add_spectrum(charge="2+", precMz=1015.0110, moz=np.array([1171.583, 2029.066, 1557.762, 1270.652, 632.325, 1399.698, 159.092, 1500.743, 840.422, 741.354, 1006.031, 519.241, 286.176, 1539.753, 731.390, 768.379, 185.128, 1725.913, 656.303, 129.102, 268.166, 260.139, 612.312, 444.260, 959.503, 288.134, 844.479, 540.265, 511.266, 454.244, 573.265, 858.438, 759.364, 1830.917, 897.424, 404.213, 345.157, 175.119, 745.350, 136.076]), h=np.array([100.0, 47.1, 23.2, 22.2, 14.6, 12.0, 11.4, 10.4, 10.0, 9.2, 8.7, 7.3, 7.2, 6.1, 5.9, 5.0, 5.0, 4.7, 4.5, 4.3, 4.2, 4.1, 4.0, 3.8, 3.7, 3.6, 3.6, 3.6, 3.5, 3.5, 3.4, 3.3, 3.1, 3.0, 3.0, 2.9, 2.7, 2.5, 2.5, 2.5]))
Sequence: LATWGTEVPDDLVLDEQK
Conf.: 99%
Other contenders: none close
Bonds covered: 13 of 17 | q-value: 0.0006 | Measured neutral mass: 2028.007 Da
Explained peaks:
mz,ion
129.10,y1-H2O
159.09,immonium W
185.13,b2
260.14,internal TW-CO
268.17,b3-H2O
286.18,b3
288.13,internal TW
345.16,internal TWG
404.21,y3
454.24,b4-H2O
511.27,b5-H2O
519.24,y4
540.27,internal PDDLV
612.31,b6-H2O
632.33,y5
731.39,y6
741.35,b7-H2O
759.36,b7
840.42,b8-H2O
844.48,y7
858.44,b8
959.50,y8
1171.58,y10
1270.65,y11
1399.70,y12
1500.74,y13
1539.75,y14-H2O
1557.76,y14

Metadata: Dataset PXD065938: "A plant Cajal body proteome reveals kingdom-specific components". Organism(s): Nicotiana benthamiana. Experimental condition: material: leaf nuclear fractions and isolated Cajal bodies; extract: fluorescence-activated sorted nuclei and particles, crosslink reversed; method: label-free, Orbitrap Exploris 480, top20 HCD; pooled peak list. Protein cleavage by trypsin. Fragment peaks have been charge-reduced to 1+ wherever their charge could be determined.